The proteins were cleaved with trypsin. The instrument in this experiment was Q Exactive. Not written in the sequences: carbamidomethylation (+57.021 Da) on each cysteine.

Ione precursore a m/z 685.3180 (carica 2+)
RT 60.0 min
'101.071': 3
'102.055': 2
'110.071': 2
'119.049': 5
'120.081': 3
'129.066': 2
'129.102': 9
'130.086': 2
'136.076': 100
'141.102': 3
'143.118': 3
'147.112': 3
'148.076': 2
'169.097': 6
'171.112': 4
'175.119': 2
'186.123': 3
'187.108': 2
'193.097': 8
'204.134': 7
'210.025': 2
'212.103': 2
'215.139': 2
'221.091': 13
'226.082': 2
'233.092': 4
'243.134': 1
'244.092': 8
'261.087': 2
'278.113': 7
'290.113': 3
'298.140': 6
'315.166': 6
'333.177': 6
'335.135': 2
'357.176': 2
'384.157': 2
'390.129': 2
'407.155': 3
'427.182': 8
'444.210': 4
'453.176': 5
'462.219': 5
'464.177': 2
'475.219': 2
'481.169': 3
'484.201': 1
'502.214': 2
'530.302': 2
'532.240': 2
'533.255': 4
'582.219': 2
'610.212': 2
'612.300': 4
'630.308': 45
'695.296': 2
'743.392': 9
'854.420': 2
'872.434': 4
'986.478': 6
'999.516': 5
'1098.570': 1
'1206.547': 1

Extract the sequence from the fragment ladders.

The precursor, m/z 685.3180 with charge state 2+, has neutral mass 1368.621 Da.

The y ladder begins at 19.018 (water plus a proton) and is read from the C-terminus:
y1 147.112: +128.094 = K
y2 204.134: +57.022 = G
y3 333.177: +129.043 = E
y4 462.219: +129.042 = E
y5 533.255: +71.036 = A
y6 630.308: +97.053 = P
y7 743.392: +113.084 = L/I
y8 872.434: +129.042 = E
y9 986.478: +114.044 = N
From the last y ion to the intact peptide (MH+): 383.15 = a gap that this step does not resolve

b series (read from the N-terminus; start 1.007, a proton):
b2 221.091: +220.084 = maybe G + Y; order not shown
b3 384.157: +163.066 = Y

These steps get as far as [gap 220.084]YNELPAEEGK, leaving the gaps open. Read L as L or I.

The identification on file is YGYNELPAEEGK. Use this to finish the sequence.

YG accounts for the 220.084 gap (calc. 220.085).
Peptide mass: 1368.620 Da (calculated).

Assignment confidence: confident
Peak labels:
147.112,y1
204.134,y2
333.177,y3
462.219,y4
533.255,y5
630.308,y6
743.392,y7
872.434,y8
986.478,y9
221.091,b2
384.157,b3
129.102,y1-H2O
130.086,y1-NH3
186.123,y2-H2O
187.108,y2-NH3
315.166,y3-H2O
444.210,y4-H2O
612.300,y6-H2O
854.420,y8-H2O
481.169,b4-NH3
610.212,b5-NH3
193.097,a2
141.102,internal-PA-CO
169.097,internal-PA
215.139,internal-EL-CO
226.082,internal-NE-H2O
243.134,internal-EL
244.092,internal-NE
278.113,internal-YN
298.140,internal-PAE
335.135,internal-GYN
357.176,internal-NEL
407.155,internal-YNE
427.182,internal-PAEE
464.177,internal-GYNE
484.201,internal-PAEEG
102.055,imm(E)
136.076,imm(Y)